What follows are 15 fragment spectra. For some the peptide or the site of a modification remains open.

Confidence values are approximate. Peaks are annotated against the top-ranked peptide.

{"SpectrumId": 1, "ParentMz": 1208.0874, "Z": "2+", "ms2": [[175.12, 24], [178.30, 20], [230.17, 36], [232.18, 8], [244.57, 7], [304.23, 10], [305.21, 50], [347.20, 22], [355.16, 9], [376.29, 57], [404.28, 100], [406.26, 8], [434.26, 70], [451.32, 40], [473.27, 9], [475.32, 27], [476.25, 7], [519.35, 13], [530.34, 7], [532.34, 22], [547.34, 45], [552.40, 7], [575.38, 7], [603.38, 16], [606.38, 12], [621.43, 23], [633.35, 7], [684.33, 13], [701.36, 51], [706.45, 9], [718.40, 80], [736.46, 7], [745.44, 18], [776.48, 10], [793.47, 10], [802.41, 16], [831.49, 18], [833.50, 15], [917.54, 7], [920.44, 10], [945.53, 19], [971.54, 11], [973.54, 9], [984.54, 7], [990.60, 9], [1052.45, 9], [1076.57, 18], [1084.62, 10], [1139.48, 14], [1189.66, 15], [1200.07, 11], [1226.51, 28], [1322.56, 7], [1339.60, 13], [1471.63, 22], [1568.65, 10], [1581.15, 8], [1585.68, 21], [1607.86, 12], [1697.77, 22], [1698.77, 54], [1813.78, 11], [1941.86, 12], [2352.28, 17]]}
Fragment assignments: y1 (175.12), cleaved tag (305.21), y3 (347.20), internal PQE (355.16), a1 (376.29), b1 (404.28), b2 (475.32), y4 (476.25), b3 (532.34), a4 (575.38), b4 (603.38), y6-NH3 (684.33), y6 (701.36), b5 (718.40), y7 (802.41), b6 (831.49), b7 (945.53), y9 (1052.45), b8 (1076.57), y10 (1139.48), b9 (1189.66), y11 (1226.51), y12 (1339.60), y15 (1697.77)
Call: [+304.2071]-VAGADINMLSSC[+45.9877]TTPQEATR - 0.90
From protein: Trifunctional enzyme subunit alpha, mitochondrial (Hadha, Q8BMS1)

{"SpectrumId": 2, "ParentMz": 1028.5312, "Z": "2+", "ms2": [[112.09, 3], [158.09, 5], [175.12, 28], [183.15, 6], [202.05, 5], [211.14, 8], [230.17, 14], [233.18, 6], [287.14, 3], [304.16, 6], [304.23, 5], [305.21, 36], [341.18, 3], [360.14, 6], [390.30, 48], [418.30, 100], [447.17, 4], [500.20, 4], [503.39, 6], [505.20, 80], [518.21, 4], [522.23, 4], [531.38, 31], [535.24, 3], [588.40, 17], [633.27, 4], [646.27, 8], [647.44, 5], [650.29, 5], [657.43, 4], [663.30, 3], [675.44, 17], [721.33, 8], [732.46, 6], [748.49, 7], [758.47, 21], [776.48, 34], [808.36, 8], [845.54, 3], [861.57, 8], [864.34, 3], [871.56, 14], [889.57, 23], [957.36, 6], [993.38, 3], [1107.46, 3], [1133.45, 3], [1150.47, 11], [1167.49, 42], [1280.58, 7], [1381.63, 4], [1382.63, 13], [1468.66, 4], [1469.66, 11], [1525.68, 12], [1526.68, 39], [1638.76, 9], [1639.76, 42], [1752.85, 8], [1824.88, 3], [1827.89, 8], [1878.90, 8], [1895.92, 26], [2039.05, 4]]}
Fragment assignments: imm. R-NH3 (112.09), y1-NH3 (158.09), y1 (175.12), internal IP-CO (183.15), internal IP (211.14), y2-NH3 (287.14), y2 (304.16), cleaved tag (305.21), internal PLC[+45.9877] (360.14), a1 (390.30), b1 (418.30), internal PLC[+45.9877]S (447.17), a2 (503.39), y3-NH3 (505.20), internal PLC[+45.9877]SA (518.21), y3 (522.23), b2 (531.38), b3 (588.40), y4-NH3 (633.27), internal PLC[+45.9877]SAQ (646.27), a4 (647.44), y4 (650.29), b4-H2O (657.43), b4 (675.44), y5 (721.33), a5 (748.49), b5-H2O (758.47), b5 (776.48), y6 (808.36), a6 (861.57), b6-H2O (871.56), b6 (889.57), y7 (957.36), y9-NH3 (1150.47), y9 (1167.49), y10 (1280.58), y11 (1381.63), y12 (1468.66), y13 (1525.68), y14 (1638.76)
Call: [+304.2071]-LLGSTIPLC[+45.9877]SAQW[+31.9898]ER - 0.40

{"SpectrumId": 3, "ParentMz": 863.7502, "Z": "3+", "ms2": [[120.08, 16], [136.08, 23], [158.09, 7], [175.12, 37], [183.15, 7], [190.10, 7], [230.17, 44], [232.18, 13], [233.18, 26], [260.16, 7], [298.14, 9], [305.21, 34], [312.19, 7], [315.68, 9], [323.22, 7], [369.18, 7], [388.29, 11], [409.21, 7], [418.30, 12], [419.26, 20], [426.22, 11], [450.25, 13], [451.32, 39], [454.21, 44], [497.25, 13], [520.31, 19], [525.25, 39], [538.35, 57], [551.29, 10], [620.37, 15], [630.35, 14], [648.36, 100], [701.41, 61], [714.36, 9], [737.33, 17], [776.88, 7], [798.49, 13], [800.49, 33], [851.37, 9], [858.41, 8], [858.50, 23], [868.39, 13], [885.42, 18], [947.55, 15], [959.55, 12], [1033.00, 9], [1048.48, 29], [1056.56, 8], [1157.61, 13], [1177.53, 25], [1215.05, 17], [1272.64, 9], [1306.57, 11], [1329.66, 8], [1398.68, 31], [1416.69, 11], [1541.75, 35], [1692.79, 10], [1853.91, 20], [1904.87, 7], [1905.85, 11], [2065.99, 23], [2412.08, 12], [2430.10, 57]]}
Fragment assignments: imm. F (120.08), imm. Y (136.08), y1-NH3 (158.09), y1 (175.12), cleaved tag (305.21), a1 (426.22), y4 (450.25), b1 (454.21), a2 (497.25), b2 (525.25), y5 (551.29), y6 (714.36), b4 (737.33), b5 (851.37), y8-NH3 (868.39), y8 (885.42), y15++ (1033.00), y9 (1048.48), y10 (1177.53), y11 (1306.57), b8 (1541.75)
Call: [+304.2071]-C[+45.9877]APN[+0.9840]NK[+304.2071]EEYNGYTGAFR - 0.85

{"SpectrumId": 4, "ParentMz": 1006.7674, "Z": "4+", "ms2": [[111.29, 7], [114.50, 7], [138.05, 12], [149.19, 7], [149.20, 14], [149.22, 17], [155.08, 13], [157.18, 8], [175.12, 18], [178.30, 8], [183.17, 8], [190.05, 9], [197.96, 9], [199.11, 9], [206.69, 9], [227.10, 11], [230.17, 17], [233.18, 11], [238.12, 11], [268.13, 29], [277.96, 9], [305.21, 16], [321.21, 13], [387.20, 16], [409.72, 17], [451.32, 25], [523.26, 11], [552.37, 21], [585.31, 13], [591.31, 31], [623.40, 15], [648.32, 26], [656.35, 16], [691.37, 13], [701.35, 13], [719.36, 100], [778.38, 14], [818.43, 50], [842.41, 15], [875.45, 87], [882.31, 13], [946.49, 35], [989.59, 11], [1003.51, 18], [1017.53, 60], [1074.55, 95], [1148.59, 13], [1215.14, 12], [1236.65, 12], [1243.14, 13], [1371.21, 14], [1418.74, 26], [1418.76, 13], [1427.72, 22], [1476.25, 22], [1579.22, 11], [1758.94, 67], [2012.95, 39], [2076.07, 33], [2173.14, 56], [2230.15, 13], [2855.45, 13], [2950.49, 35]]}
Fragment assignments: no assignments
Call: no peptide assigned

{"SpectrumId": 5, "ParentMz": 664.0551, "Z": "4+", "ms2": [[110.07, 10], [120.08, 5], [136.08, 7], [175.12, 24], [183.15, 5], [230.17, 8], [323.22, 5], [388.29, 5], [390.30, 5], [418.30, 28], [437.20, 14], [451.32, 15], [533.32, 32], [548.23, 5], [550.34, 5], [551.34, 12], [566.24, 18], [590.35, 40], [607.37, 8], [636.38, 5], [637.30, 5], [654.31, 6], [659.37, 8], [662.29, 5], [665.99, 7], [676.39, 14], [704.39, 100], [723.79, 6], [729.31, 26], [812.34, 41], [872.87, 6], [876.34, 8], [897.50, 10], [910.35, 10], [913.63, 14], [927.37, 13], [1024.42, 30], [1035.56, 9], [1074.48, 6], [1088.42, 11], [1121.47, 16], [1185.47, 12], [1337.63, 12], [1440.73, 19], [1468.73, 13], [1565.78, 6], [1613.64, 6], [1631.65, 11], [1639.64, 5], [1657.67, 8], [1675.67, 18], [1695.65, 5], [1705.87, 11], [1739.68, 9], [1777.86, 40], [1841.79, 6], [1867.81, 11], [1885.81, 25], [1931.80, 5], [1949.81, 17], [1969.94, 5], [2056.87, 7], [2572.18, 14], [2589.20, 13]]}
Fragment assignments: no assignments
Call: unknown

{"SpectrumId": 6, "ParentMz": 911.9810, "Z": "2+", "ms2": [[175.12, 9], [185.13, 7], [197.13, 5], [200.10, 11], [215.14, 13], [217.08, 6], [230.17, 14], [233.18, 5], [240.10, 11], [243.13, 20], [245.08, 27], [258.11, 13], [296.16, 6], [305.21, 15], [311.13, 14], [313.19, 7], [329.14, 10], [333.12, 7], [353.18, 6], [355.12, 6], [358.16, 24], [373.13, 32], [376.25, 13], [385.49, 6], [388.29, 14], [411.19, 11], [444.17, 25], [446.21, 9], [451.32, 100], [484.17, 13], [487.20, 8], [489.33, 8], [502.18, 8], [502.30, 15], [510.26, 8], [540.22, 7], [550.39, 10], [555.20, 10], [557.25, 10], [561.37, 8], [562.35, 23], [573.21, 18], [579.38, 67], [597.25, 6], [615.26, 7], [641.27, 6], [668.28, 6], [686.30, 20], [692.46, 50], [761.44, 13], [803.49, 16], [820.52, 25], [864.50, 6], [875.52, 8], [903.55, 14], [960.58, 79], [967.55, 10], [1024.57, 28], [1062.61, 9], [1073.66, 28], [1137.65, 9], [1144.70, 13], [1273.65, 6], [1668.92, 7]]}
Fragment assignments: internal AL (185.13), internal QA (200.10), a2 (215.14), internal ED-CO (217.08), internal EQ-H2O (240.10), b2 (243.13), internal ED (245.08), internal EQ (258.11), cleaved tag (305.21), internal EQA-H2O (311.13), internal QAL (313.19), internal EQA (329.14), internal GM(+15.99)Q (333.12), internal DEQ-H2O (355.12), b3 (358.16), internal DEQ (373.13), internal DEQA (444.17), internal LGM(+15.99)Q (446.21), y1 (451.32), b4 (487.20), internal EDEQ (502.18), y2-H2O (561.37), y2-NH3 (562.35), y2 (579.38), b5-H2O (597.25), b5 (615.26), b6-H2O (668.28), b6 (686.30), y3 (692.46), y4-NH3 (803.49), y4 (820.52), y5-CH4SO (903.55), y6-CH4SO (960.58), y5 (967.55), y6 (1024.57), y7-CH4SO (1073.66), y7 (1137.65), y8-CH4SO (1144.70)
Call: IEDEQALGM(+15.99)QLQK(+304.21) - 0.99
Chemical formula: C71[13C]7H132N18[15N]2O27S

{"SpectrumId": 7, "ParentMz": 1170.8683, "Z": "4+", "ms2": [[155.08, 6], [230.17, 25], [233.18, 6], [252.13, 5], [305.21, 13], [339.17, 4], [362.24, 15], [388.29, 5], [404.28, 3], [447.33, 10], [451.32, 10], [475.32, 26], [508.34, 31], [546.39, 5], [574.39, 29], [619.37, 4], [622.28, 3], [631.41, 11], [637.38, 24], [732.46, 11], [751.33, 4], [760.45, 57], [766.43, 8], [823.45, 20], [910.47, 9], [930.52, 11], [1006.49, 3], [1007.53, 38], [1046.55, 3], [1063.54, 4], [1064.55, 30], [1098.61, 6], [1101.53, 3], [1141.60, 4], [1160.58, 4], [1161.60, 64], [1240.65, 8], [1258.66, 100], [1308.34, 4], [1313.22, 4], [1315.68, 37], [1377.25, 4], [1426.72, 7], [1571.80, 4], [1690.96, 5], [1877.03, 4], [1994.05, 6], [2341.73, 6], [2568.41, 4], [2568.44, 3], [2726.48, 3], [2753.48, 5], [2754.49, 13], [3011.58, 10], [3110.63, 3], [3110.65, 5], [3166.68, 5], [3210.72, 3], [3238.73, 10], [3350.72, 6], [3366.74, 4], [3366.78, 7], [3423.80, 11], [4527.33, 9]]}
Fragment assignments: internal GP (155.08), internal GPP (252.13), cleaved tag (305.21), internal PGPS (339.17), b1 (362.24), a2 (447.33), y1 (451.32), b2 (475.32), y2 (508.34), a3 (546.39), b3 (574.39), y3-H2O (619.37), b4 (631.41), y3 (637.38), a5 (732.46), b5 (760.45), y4 (766.43), y5 (823.45), y6 (910.47), b7 (930.52), y7 (1007.53), y8-H2O (1046.55), y8 (1064.55), b28+++ (1141.60), y9 (1161.60), b11-H2O (1240.65), b11 (1258.66), y11 (1315.68), b20++ (1377.25), y12-NH3 (1426.72), y14 (1571.80), b12 (1690.96), b14 (1877.03), b20 (2753.48), b20 M+1 (2754.49), b25 (3166.68)
Call: (+304.21)-GLVGEP(+15.99)GP(+15.99)AGSK(+304.21)GESGNK(+304.21)GEP(+15.99)GSVGAQGPPGPSGEEGK(+304.21) - 0.70

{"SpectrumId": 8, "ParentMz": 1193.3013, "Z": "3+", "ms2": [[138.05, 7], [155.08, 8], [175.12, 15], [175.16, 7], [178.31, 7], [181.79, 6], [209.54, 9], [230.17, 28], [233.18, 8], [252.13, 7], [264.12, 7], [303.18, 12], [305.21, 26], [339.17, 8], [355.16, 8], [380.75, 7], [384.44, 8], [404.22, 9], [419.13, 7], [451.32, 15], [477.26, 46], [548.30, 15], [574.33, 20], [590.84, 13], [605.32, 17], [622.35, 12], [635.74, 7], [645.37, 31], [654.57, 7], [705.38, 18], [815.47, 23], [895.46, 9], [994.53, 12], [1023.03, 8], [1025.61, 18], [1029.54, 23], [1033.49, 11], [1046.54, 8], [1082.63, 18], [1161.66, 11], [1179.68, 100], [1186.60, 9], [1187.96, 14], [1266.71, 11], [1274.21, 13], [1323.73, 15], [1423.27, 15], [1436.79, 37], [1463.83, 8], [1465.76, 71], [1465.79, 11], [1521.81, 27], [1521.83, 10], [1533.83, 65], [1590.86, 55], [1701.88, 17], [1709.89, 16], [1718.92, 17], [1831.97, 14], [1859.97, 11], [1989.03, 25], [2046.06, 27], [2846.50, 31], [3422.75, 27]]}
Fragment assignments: internal GP (155.08), y1 (175.12), internal PGP (252.13), y3 (303.18), cleaved tag (305.21), internal PP(+15.99)GA (339.17), internal PP(+15.99)GS (355.16), y4 (404.22), b2 (477.26), b3 (548.30), y6 (574.33), b4 (605.32), y7 (645.37), y9 (815.47), b15++ (994.53), b16++ (1023.03), y11 (1025.61), y12 (1082.63), y13 (1179.68), y14 (1266.71), y15 (1323.73), y28++ (1423.27), y16 (1436.79), b10 (1521.81), y17 (1533.83), y18 (1590.86), y19-NH3 (1701.88), y19 (1718.92), a14 (1831.97), b14 (1859.97)
Call: (+304.21)-GDAGQP(+15.99)GEK(+304.21)GPP(+15.99)GAQGPP(+15.99)GSPGPLGIAGLTGAR - 0.70

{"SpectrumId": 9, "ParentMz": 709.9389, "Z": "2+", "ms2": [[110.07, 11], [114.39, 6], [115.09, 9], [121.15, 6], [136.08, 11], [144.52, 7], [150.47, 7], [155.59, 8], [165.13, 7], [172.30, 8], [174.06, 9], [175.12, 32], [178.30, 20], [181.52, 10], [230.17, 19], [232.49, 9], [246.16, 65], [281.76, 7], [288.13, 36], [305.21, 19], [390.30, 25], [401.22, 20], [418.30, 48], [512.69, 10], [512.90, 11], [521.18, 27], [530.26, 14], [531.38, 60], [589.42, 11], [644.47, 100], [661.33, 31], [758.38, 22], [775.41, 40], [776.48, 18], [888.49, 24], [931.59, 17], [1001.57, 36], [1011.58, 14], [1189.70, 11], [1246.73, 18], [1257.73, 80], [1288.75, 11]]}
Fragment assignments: y1 (175.12), y2 (246.16), internal PW(+3.99) (288.13), cleaved tag (305.21), a1 (390.30), internal LPW(+3.99) (401.22), b1 (418.30), internal PW(+3.99)LE (530.26), b2 (531.38), b3 (644.47), y5-NH3 (661.33), y6-NH3 (758.38), y6 (775.41), y7 (888.49), b5 (931.59), y8 (1001.57)
Call: (+304.21)-LLLPW(+3.99)LEAR - 0.90
Chemical formula: C61[13C]7H112N14[15N]2O16

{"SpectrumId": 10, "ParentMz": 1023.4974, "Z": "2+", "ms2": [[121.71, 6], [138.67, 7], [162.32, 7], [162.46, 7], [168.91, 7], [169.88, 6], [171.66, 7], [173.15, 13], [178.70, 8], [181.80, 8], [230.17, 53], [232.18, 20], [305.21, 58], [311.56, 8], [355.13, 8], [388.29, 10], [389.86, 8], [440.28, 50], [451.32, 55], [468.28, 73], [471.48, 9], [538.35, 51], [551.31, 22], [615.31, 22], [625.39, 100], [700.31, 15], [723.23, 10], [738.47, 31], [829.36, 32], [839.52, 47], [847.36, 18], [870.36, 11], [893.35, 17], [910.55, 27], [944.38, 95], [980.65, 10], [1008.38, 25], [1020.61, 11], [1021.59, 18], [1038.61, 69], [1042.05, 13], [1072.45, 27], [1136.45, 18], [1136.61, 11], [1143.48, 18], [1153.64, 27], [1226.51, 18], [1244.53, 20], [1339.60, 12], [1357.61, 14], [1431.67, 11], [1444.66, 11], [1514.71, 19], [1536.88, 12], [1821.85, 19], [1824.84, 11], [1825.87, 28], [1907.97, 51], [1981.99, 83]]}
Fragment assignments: cleaved tag (305.21), a1 (440.28), y1 (451.32), b1 (468.28), y2 (538.35), b2-CH4SO (551.31), b2 (615.31), y3 (625.39), b3-CH4SO (700.31), y4 (738.47), b4-CH4SO (829.36), y5 (839.52), b4 (893.35), y6 (910.55), b5-CH4SO (944.38), b5 (1008.38), y7-H2O (1020.61), y7-NH3 (1021.59), y7 (1038.61), b6-CH4SO (1072.45), b6 (1136.45), y8-NH3 (1136.61), b7-CH4SO (1143.48), y8 (1153.64), b8-CH4SO (1244.53), b9-CH4SO (1357.61), y10 (1431.67), y11-CH4SO (1514.71)
Call: [+304.2071]-YM[+15.9949]C[+45.9877]EN[+0.9840]QATISSK[+304.2071] - 0.90
From protein: Albumin (Alb, P07724)

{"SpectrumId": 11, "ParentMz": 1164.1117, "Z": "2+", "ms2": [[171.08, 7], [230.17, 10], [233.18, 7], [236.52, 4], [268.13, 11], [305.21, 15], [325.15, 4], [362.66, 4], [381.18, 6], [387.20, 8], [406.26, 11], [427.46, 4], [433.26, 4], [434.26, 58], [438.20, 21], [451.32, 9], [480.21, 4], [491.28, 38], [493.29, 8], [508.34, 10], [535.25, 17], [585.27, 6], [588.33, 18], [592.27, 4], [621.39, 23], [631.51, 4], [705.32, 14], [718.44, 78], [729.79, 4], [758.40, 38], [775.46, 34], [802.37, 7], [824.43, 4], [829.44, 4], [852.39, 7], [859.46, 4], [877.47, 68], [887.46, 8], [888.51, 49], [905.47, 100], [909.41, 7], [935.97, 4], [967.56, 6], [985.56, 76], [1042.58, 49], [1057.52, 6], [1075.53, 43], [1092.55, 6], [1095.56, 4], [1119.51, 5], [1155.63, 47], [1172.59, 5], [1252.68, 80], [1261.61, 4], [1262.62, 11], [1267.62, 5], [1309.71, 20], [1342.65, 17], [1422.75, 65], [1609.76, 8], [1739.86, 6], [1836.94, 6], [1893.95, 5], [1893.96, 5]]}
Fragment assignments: internal P(+15.99)G (171.08), internal GPP(+15.99) (268.13), cleaved tag (305.21), internal GPP(+15.99)G (325.15), internal P(+15.99)GPP(+15.99) (381.18), a1 (406.26), b1 (434.26), internal P(+15.99)GPP(+15.99)G (438.20), y1 (451.32), b2 (491.28), y2 (508.34), internal P(+15.99)GPP(+15.99)GP (535.25), internal PP(+15.99)GFP(+15.99)G (585.27), b3 (588.33), y3 (621.39), y4 (718.44), b5 (758.40), y5 (775.46), a6 (877.47), b6-H2O (887.46), y6 (888.51), b6 (905.47), y7 (985.56), y8 (1042.58), b8-H2O (1057.52), b8 (1075.53), y9 (1155.63), b9 (1172.59), y10 (1252.68), b10-H2O (1267.62), y11 (1309.71), b11 (1342.65), y12 (1422.75), y16 (1836.94), y17 (1893.96)
Call: (+304.21)-EGPP(+15.99)GFP(+15.99)GPP(+15.99)GPP(+15.99)GPP(+15.99)GK(+304.21) - 0.75

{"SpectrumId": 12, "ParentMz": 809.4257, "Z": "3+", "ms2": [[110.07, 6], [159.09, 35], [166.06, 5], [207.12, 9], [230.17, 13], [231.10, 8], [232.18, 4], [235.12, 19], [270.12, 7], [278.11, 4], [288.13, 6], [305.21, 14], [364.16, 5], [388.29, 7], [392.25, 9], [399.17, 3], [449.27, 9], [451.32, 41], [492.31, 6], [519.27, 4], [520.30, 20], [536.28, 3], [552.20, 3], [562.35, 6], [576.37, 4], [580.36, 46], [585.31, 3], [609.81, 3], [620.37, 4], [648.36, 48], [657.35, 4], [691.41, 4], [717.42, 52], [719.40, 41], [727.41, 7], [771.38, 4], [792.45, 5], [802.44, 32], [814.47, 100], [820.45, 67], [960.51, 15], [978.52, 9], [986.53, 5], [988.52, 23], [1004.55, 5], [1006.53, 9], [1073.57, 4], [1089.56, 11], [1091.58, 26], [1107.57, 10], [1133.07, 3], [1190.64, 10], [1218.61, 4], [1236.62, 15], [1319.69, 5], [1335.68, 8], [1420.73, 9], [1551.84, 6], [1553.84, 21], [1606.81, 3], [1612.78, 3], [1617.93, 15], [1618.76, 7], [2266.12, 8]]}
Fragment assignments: imm. H (110.07), imm. W (159.09), internal PH-CO (207.12), internal TE (231.10), internal PH (235.12), internal TW-H2O (270.12), internal SW(+3.99) (278.11), internal TW (288.13), cleaved tag (305.21), internal PHE (364.16), b1 (392.25), b2 (449.27), y1 (451.32), a3 (492.31), b3 (520.30), y2-H2O (562.35), y2 (580.36), a4 (620.37), b4 (648.36), a5 (691.41), y3 (717.42), b5 (719.40), a6 (792.45), b6-H2O (802.44), y4 (814.47), b6 (820.45), y5-H2O (986.53), b7-H2O (988.52), y5 (1004.55), b7 (1006.53), y6-H2O (1073.57), b8-H2O (1089.56), y6 (1091.58), b8 (1107.57), y7 (1190.64), b9-H2O (1218.61), b9 (1236.62), y8 (1319.69), b10 (1335.68), y9 (1420.73), y10 (1606.81), b12 (1612.78)
Call: (+304.21)-SGAQATWTEVSW(+3.99)PHEK(+304.21) - 0.90
Chemical formula: C96[13C]14H166N24[15N]4O33
From protein: Hemopexin (Hpx, Q91X72)

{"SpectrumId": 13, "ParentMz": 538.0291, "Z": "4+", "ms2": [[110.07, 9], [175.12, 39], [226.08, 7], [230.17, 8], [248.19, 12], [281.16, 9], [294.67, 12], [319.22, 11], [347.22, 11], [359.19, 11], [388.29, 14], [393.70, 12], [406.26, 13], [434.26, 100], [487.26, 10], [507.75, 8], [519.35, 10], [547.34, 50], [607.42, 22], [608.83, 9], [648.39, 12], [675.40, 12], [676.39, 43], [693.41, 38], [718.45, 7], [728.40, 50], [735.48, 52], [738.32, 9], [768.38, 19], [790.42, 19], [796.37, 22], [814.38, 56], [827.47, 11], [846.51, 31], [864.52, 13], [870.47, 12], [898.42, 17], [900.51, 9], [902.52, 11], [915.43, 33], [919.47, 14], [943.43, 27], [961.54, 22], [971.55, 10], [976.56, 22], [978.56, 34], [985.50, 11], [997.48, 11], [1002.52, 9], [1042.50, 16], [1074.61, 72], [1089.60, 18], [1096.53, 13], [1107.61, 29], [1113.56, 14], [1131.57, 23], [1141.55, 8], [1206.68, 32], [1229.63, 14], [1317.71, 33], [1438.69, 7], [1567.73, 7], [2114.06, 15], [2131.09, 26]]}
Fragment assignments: y1 (175.12), a1 (406.26), b1 (434.26), a2 (519.35), b2 (547.34), y2 (607.42), a3 (648.39), b3 (676.39), y3-NH3 (718.45), y3 (735.48), b4 (790.42), y4-H2O (846.51), y4 (864.52), a5 (915.43), b5 (943.43), y5-NH3 (961.54), y5 (978.56), b6 (1042.50), y6-H2O (1089.60), y6 (1107.61), y7 (1206.68)
Call: (+304.21)-ELENEVENEQK(+304.21)R + an aluminium ion in place of three protons (+23.958 Da) (site open) - 0.90

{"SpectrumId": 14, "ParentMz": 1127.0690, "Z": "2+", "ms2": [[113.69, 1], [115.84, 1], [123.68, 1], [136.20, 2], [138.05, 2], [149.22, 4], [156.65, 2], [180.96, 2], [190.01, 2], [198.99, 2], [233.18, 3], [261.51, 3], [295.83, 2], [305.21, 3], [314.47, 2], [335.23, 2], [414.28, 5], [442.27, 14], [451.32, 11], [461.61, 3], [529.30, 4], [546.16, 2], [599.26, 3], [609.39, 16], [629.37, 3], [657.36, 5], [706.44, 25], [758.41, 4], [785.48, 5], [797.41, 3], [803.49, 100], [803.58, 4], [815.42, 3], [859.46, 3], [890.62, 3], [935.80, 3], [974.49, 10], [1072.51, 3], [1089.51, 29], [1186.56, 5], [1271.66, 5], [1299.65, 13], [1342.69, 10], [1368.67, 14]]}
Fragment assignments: cleaved tag (305.21), a1 (414.28), b1 (442.27), y1 (451.32), b2 (529.30), y3 (609.39), a3 (629.37), b3 (657.36), y4 (706.44), b4 (758.41), y5-H2O (785.48), y5 (803.49), b5 (859.46), b6 (974.49), b7 (1089.51), b8 (1186.56), a9 (1271.66), b9 (1299.65)
Call: [+304.2071]-HSQTTDDPLC[+45.9877]PPGTK[+304.2071] at M+2 - 0.90
From protein: Collagen alpha-1(IV) chain (Col4a1, P02463)

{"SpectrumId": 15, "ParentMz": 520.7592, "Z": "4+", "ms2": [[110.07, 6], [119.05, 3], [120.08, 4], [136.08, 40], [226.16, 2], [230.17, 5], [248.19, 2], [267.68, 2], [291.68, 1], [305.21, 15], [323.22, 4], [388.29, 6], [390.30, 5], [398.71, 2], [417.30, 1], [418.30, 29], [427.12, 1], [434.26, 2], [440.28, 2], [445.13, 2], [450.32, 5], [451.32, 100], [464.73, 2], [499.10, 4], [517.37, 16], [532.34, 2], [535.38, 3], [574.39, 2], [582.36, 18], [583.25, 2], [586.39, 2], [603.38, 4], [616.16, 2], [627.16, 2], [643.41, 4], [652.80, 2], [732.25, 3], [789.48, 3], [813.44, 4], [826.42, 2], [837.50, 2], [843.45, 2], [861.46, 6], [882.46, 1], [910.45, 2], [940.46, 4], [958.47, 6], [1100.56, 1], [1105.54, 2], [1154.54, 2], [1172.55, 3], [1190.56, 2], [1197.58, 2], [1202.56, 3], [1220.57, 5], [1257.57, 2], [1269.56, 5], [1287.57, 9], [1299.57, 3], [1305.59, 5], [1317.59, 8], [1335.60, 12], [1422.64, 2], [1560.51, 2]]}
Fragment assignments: imm. F (120.08), imm. Y (136.08), y1++ (226.16), y2++ (291.68), cleaved tag (305.21), a1 (390.30), b1 (418.30), y1 (451.32), b2 (517.37), y2 (582.36), b3-H2O (586.39), b5-H2O (826.42), b6-H2O (940.46), b6 (958.47), b7 (1105.54), b8-H2O (1202.56), b8 (1220.57), b9-H2O (1317.59), b9 (1335.60)
Call: (+304.21)-LVSSENFDDYMK(+304.21) and an aluminium ion in place of three protons (+23.958 Da), position not fixed by the fragments - 0.90
From protein: Fatty acid-binding protein, adipocyte (Fabp4, P04117)

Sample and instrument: The sample is from Mus musculus. The digestion used trypsin. Data acquired on Orbitrap Fusion Lumos.